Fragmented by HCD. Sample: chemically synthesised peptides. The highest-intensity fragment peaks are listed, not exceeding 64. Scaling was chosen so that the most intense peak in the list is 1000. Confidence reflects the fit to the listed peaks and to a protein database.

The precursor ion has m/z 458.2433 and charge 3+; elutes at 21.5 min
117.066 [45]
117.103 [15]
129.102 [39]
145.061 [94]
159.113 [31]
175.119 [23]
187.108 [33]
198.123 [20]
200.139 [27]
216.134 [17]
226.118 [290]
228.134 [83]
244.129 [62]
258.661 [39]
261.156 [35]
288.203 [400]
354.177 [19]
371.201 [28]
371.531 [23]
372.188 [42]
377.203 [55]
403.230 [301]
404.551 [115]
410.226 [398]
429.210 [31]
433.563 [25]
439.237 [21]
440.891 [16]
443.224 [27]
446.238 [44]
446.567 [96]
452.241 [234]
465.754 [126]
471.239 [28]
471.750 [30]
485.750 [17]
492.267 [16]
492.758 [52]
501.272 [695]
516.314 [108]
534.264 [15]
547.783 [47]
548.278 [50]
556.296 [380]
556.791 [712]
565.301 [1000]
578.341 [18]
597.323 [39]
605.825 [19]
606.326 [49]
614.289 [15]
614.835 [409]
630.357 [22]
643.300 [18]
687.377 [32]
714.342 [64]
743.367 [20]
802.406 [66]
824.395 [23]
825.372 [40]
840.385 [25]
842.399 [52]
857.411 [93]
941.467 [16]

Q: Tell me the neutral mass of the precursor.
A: 1371.708 Da, from (m/z − 1.00728) × 3.

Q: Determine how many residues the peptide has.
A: It has 13 residues.

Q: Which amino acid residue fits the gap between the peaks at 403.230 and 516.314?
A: Gap: 113.084 | Match: leucine or isoleucine (L/I) | Residue mass: 113.084

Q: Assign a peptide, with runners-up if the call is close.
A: GSVQAKDGNIDIR [confident]

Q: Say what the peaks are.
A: 117.066 a2, 145.061 b2, 159.113 internal-SV-CO, 175.119 y1, 187.108 internal-SV, 200.139 internal-AK, 216.134 a3, 226.118 b3-H2O, 228.134 internal-VQ, 244.129 b3, 258.661 y4^2, 288.203 y2, 354.177 b4-H2O, 372.188 b4, 377.203 y10^3, 403.230 y3, 410.226 y11^3, 429.210 b9^2, 439.237 y12^3, 443.224 b5, 452.241 precursor-H2O^3, 465.754 y8^2, 485.750 b10^2, 492.267 y9-H2O^2, 492.758 y9-NH3^2, 501.272 y9^2, 516.314 y4, 534.264 b11-H2O^2, 556.296 y10-H2O^2, 556.791 y10-NH3^2, 565.301 y10^2, 605.825 y11-H2O^2, 606.326 y11-NH3^2, 614.835 y11^2, 630.357 y5, 687.377 y6, 743.367 b8, 802.406 y7, 840.385 b9-NH3, 857.411 b9